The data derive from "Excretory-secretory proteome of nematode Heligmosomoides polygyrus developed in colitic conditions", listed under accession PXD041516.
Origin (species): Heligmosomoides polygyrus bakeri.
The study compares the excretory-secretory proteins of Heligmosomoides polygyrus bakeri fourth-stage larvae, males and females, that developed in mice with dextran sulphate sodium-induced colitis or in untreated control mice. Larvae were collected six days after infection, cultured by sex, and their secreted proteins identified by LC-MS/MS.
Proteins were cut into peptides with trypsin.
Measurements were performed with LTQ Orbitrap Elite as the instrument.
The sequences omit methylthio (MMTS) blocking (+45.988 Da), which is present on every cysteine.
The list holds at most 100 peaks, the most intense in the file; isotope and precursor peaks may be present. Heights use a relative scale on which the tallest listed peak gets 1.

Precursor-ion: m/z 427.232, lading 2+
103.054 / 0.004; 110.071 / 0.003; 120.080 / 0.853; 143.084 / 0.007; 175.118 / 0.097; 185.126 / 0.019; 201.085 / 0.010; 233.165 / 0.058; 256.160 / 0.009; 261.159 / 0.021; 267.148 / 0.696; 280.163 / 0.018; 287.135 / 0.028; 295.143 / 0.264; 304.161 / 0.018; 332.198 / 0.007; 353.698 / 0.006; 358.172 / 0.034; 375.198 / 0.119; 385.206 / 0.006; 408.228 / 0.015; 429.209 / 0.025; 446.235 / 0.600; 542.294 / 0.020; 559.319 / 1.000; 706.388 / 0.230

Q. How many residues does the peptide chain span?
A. Residue count: 7.

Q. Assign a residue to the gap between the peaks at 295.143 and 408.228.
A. The peaks are 113.085 apart, matching leucine or isoleucine (L/I) with residue mass 113.084.

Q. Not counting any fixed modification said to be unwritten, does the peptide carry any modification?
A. None to report.

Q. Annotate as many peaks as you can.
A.
| m/z | ion |
|---|---|
| 175.118 | y1 +R |
| 304.161 | y2 +E |
| 375.198 | y3 +A |
| 446.235 | y4 +A |
| 559.319 | y5 +I |
| 280.163 | y5++ |
| 706.388 | y6 +F |
| 353.698 | y6++ |
| 295.143 | b2 +FF |
| 408.228 | b3 +I |
| 287.135 | y2-NH3 |
| 358.172 | y3-NH3 |
| 429.209 | y4-NH3 |
| 542.294 | y5-NH3 |
| 267.148 | a2 |
| 185.126 | IA internal |
| 201.085 | AE internal |
| 233.165 | FI-CO internal |
| 261.159 | FI internal |
| 332.198 | FIA internal |
| 385.206 | IAAE internal |
| 120.080 | F immonium |

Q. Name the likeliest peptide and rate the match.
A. FFIAAER
Chance of being right: 0.99
Competing matches: none close